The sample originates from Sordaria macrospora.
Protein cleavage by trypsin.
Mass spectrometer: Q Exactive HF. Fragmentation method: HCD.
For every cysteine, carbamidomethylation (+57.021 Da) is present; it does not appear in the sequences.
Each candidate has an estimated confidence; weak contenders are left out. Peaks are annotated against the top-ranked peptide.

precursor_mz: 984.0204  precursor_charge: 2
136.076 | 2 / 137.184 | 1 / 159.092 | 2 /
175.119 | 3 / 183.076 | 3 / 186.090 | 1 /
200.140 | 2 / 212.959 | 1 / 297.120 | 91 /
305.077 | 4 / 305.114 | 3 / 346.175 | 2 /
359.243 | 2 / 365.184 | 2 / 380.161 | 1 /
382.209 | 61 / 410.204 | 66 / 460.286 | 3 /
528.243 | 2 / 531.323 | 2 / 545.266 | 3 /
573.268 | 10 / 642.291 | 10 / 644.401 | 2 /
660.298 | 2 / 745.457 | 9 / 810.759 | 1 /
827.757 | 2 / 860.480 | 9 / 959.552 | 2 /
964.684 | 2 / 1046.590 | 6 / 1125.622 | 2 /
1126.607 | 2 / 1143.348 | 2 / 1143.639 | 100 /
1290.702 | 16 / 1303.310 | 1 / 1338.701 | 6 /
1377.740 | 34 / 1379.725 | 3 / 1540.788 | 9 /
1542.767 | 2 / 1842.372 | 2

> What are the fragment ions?
* 136.076 = imm(Y)
* 175.119 = y1
* 183.076 = b2-NH3
* 297.120 = b3-NH3
* 359.243 = y3
* 410.204 = b4-NH3
* 460.286 = y4
* 531.323 = y5
* 573.268 = b5-NH3
* 644.401 = y6
* 660.298 = b6-NH3
* 745.457 = y7
* 860.480 = y8
* 959.552 = y9
* 1046.590 = y10
* 1125.622 = y11-H2O
* 1126.607 = y11-NH3
* 1143.639 = y11
* 1290.702 = y12
* 1377.740 = y13
* 1540.788 = y14

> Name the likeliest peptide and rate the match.
QANLYSFPSVDTLATALR (high, 99%)

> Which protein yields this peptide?
6-phosphogluconolactonase (SMACR_00174, A0A8S8ZIU3), residues 4 to 21.